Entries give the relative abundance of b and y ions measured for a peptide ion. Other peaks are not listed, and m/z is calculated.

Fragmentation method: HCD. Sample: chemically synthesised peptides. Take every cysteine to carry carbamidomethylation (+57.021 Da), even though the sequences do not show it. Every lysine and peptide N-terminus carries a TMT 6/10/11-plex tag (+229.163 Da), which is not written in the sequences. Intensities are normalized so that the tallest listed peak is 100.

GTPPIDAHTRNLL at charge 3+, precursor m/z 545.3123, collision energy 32
[616.3777,100] [y5]
[388.2393,82] [b2]
[412.7405,70] [y7²⁺]
[810.4559,70] [b6]
[377.2219,56] [y6²⁺]
[881.4930,38] [b7]
[515.3300,34] [y4]
[753.4366,33] [y6]
[939.5007,28] [y8]
[509.7796,21] [b8²⁺]
[623.8488,19] [y11²⁺]
[470.2540,16] [y8²⁺]
[560.3034,16] [b9²⁺]
[824.4737,16] [y7]
[695.4290,13] [b5]
[674.3726,12] [y12²⁺]
[485.2921,10] [b3]
[1052.5847,5] [y9]
[1149.6375,4] [y10]
[575.3224,3] [y10²⁺]
[287.1917,2] [b1]

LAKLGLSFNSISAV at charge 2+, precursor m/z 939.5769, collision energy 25
[802.0028,100] [b11²⁺]
[845.5188,76] [b12²⁺]
[881.0374,62] [b13²⁺]
[745.4608,45] [b10²⁺]
[701.9448,15] [b9²⁺]
[644.9233,7] [b8²⁺]
[1054.7389,7] [b6]
[884.6334,5] [b4]
[343.2543,4] [b1]
[771.5493,3] [b3]
[414.2914,2] [b2]
[571.3891,2] [b7²⁺]
[994.5204,2] [y10]
[1141.7709,2] [b7]
[1402.8822,2] [b9]
[1535.8994,2] [y13]
[1288.8394,1] [b8]

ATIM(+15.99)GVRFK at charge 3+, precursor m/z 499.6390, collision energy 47
[402.2550,100] [b2]
[301.2073,66] [b1]
[376.2757,61] [y1]
[523.3442,57] [y2]
[515.3391,43] [b3]
[418.2712,15] [y5²⁺]
[389.7605,8] [y4²⁺]
[340.2263,5] [y3²⁺]
[262.1757,4] [y2²⁺]
[719.3959,3] [b5]
[561.3206,2] [b8²⁺]
[835.5352,2] [y5]

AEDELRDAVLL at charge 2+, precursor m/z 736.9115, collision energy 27
[671.3642,100] [b10²⁺]
[529.7694,50] [b7²⁺]
[614.8222,50] [b9²⁺]
[545.2769,43] [b3]
[674.3195,34] [b4]
[799.5036,30] [y7]
[928.5462,27] [y8]
[245.1860,12] [y2]
[565.2880,10] [b8²⁺]
[430.2499,9] [b2]
[472.2560,9] [b6²⁺]
[301.2073,7] [b1]
[1043.5731,5] [y9]
[1172.6157,5] [y10]
[1228.6371,5] [b9]
[787.4035,3] [b5]

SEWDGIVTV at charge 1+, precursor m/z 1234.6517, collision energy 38
[804.3726,100] [b5]
[747.3511,97] [b4]
[446.2448,64] [b2]
[917.4566,32] [b6]
[317.2022,27] [b1]
[632.3242,16] [b3]
[1016.5250,9] [b7]
[219.1339,1] [y2]
[1117.5728,1] [b8]

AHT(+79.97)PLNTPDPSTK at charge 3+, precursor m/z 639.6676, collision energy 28
[661.4082,100] [y4]
[331.2077,50] [y4²⁺]
[472.2336,47] [b6²⁺]
[873.4879,47] [y6]
[437.2476,37] [y6²⁺]
[522.7575,25] [b7²⁺]
[487.7714,20] [y7²⁺]
[628.7973,19] [b9²⁺]
[601.3349,18] [y9²⁺]
[438.2662,14] [b2]
[415.2122,13] [b5²⁺]
[477.3234,11] [y2]
[564.3555,11] [y3]
[776.4351,11] [y5]
[376.2757,10] [y1]
[829.4171,8] [b5]
[649.8613,7] [y10²⁺]
[943.4600,7] [b6]
[974.5356,7] [y7]
[1088.5785,6] [y8]
[310.1438,4] [b3²⁺]
[388.7212,4] [y5²⁺]
[358.6701,3] [b4²⁺]
[619.2803,3] [b3]
[1044.5077,3] [b7]
[301.2073,2] [b1]
[1256.5874,2] [b9]
[544.7929,1] [y8²⁺]

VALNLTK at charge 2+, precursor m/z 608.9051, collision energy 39
[376.2757,100] [y1]
[329.2386,87] [b1]
[400.2757,83] [b2]
[888.5716,76] [y6]
[627.4027,50] [b4]
[704.4504,50] [y4]
[513.3598,49] [b3]
[477.3234,48] [y2]
[817.5345,32] [y5]
[740.4868,31] [b5]
[590.4075,30] [y3]
[841.5345,13] [b6]

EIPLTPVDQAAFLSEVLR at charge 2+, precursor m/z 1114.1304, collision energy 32
[472.2969,100] [b2]
[359.2128,62] [b1]
[783.4814,28] [b5]
[1133.6313,18] [y10]
[1444.7794,17] [y13]
[682.4337,15] [b4]
[1755.9640,12] [y16]
[1094.6295,8] [b8]
[175.1190,6] [y1]
[387.2714,5] [y3]
[569.3496,5] [b3]
[878.4856,5] [y16²⁺]
[603.3461,3] [y5]
[722.8934,3] [y13²⁺]
[935.0276,3] [y17²⁺]
[1005.5728,3] [y9]
[1248.6583,3] [y11]
[1545.8271,3] [y14]
[716.4301,2] [y6]
[773.4172,2] [y14²⁺]
[863.4985,2] [y7]
[934.5356,2] [y8]
[979.6025,2] [b7]
[288.2030,1] [y2]
[516.3140,1] [y4]

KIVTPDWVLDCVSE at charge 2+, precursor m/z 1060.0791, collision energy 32
[699.4315,100] [b8²⁺]
[813.4870,90] [b10²⁺]
[649.8973,70] [b7²⁺]
[755.9735,39] [b9²⁺]
[900.6282,27] [b4]
[893.5023,24] [b11²⁺]
[799.5806,17] [b3]
[1112.7080,15] [b6]
[1397.8557,11] [b8]
[587.4281,10] [b1]
[700.5121,9] [b2]
[1298.7872,8] [b7]
[235.0925,5] [y2]
[943.0365,5] [b12²⁺]
[986.5526,5] [b13²⁺]
[494.1915,4] [y4]
[1510.9397,4] [b9]
[1625.9667,3] [b10]
[334.1609,2] [y3]
[722.3026,2] [y6]
[148.0604,1] [y1]
[609.2184,1] [y5]
[1219.5299,1] [y10]

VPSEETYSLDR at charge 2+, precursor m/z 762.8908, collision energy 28
[1196.5430,100] [y10]
[329.2386,61] [b1]
[175.1190,46] [y1]
[754.3730,13] [y6]
[1350.6626,10] [b10]
[883.4156,9] [y7]
[1099.4902,9] [y9]
[771.4086,8] [b5]
[872.4563,7] [b6]
[642.3660,6] [b4]
[490.2620,5] [y4]
[653.3253,4] [y5]
[1012.4582,4] [y8]
[1122.5516,4] [b8]
[290.1459,3] [y2]
[598.7751,3] [y10²⁺]
[1035.5197,3] [b7]
[403.2299,2] [y3]
[513.3234,1] [b3]